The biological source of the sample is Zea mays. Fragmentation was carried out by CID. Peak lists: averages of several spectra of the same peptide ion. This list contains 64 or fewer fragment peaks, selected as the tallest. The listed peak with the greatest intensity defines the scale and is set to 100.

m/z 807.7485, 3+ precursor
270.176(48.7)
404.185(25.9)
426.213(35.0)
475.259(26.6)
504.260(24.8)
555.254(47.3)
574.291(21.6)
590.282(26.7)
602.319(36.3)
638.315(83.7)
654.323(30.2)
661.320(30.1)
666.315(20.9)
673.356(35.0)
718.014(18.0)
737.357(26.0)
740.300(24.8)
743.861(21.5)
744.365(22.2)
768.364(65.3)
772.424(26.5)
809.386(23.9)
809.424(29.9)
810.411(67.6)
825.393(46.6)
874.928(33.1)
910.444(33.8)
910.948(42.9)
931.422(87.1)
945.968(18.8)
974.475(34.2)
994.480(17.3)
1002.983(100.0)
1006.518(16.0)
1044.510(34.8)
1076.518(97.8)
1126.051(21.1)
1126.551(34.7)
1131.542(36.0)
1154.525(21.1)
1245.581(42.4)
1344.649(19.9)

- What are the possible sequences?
  1. VAVFGGAAVYAAVNSLYNVEGGHR (prob. 99%)

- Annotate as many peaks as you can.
  b3 at 270.176, y4 at 426.213, y5 at 555.254, b7 at 602.319, y6 at 654.323, b8 at 673.356, y21+++ at 718.014, y14++ at 743.861, y14++ iso1 at 744.365, y7 at 768.364, b9 at 772.424, y15++ at 825.393, y16++ at 874.928, y17++ at 910.444, y17++ iso1 at 910.948, y8 at 931.422, y18++ at 945.968, y19++ at 974.475, y20-NH3++ at 994.480, y20++ at 1002.983, b11 at 1006.518, y9 at 1044.510, y21++ at 1076.518, y22++ at 1126.051, y22++ iso1 at 1126.551, y10 at 1131.542, y11 at 1245.581, y12 at 1344.649